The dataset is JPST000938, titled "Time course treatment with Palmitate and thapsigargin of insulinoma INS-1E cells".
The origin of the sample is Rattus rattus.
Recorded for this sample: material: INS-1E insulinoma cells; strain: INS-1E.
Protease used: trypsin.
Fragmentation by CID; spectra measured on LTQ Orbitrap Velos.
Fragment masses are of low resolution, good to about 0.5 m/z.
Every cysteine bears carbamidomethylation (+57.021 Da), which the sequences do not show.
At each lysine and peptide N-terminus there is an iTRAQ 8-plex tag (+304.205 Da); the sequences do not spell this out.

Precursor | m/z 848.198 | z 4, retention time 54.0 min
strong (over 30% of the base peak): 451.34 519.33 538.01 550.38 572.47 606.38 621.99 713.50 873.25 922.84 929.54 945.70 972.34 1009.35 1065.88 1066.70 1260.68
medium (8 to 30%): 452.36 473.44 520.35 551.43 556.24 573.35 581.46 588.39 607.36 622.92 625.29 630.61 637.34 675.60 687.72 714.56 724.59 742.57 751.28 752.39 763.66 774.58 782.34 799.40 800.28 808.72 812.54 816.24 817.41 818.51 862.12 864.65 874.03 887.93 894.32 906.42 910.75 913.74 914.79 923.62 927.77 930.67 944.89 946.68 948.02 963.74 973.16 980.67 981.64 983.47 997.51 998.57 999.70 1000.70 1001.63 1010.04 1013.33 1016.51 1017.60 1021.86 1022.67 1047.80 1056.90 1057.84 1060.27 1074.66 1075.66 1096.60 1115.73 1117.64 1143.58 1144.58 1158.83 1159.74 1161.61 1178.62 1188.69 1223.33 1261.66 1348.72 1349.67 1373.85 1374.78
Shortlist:
1. TLSPNQESVIQNEVVVCATSTDYVK | 99%
Modified residues: only the fixed ones
Molecular formula: C132[13C]14H241N37[15N]2O50S
Explained intensity: 51%
Protein match: Cordon-bleu WH2 repeat protein-like 1 (Cobll1, A0ABK0LX00)
Position in protein: 582-606
Observed mass: 3388.763 Da
Order not fixed by the main ion series: T1-L2, P4-N5, T21-D22
Peaks accounted for: 451.34 (y1) | 550.38 (y2) | 713.50 (y3) | 929.54 (y5) | 1016.51 (y6) | 1117.64 (y7) | 1188.69 (y8) | 1348.72 (y9) | 887.93 (y13(2+)) | 944.89 (y14(2+)) | 1009.35 (y15(2+)) | 1065.88 (y16(2+)) | 1158.83 (y18(2+)) | 1223.33 (y19(2+)) | 519.33 (b2) | 606.38 (b3) | 817.41 (b5) | 1074.66 (b7) | 1161.61 (b8) | 1260.68 (b9) | 1373.85 (b10) | 808.72 (b12(2+)) | 873.25 (b13(2+)) | 922.84 (b14(2+)) | 972.34 (b15(2+)) | 1021.86 (b16(2+)) | 588.39 (b3-18) | 1143.58 (b8-18) | 452.36 (y1 isotope) | 520.35 (b2 isotope) | 551.43 (y2 isotope) | 607.36 (b3 isotope) | 714.56 (y3 isotope) | 930.67 (y5 isotope) | 1017.60 (y6 isotope) | 1075.66 (b7 isotope) | 1261.66 (b9 isotope) | 1349.67 (y9 isotope) | 1374.78 (b10 isotope)